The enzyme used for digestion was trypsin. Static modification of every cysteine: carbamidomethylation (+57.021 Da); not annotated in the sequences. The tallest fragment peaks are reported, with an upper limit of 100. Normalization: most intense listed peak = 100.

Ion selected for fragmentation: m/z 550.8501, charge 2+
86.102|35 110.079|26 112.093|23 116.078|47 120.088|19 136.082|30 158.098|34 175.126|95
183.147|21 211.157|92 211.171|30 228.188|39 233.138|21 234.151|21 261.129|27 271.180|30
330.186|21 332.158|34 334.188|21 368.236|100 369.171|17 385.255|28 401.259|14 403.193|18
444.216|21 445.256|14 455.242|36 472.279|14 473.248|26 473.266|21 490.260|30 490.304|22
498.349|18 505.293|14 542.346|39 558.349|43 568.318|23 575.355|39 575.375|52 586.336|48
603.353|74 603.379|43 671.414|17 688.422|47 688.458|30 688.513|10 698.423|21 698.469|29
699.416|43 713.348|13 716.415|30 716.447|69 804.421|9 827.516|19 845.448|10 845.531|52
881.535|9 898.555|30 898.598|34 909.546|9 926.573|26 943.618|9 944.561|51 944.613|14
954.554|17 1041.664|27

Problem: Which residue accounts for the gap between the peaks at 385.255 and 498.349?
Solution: A residue mass of 113.084, that of leucine or isoleucine (L/I), matches the observed gap of 113.094.

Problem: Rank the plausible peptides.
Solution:
1. RVFSLLPLR | 0.99

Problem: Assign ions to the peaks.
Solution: y3-NH3+ = 368.236; b5+ = 603.353; b6+ = 716.447; a5+ = 575.375; y7+ = 845.531; b5-NH3+ = 586.336; b6-NH3+ = 699.416; a2+ = 228.188; precursor-NH3++ = 542.346; y1-NH3+ = 158.098; a8+ = 898.598; y2-NH3+ = 271.180; b4+ = 490.260; a6+ = 688.458; y6+ = 698.469; y3+ = 385.255; b4-NH3+ = 473.248; b8+ = 926.573; b6-H2O+ = 698.423; y7-H2O+ = 827.516; y4+ = 498.349; b4-H2O+ = 472.279; y8+ = 944.613; b8-NH3+ = 909.546

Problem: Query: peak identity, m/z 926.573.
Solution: Peak m/z 926.573 -> b8+: the first 8 residues (RVFSLLPL), charge 1+.

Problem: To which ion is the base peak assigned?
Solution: The signal at m/z 368.236 is annotated y3-NH3+: the last 3 residues (PLR), charge 1+ after loss of ammonia.

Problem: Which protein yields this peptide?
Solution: Oxidoreductase (AM496_06840, A0ABD4B4F4, Helicobacter pylori), residues 122 to 130; it is shared, with other genes numbering 35.

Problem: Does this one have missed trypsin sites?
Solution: No cut occurred after R1, so the count is 1.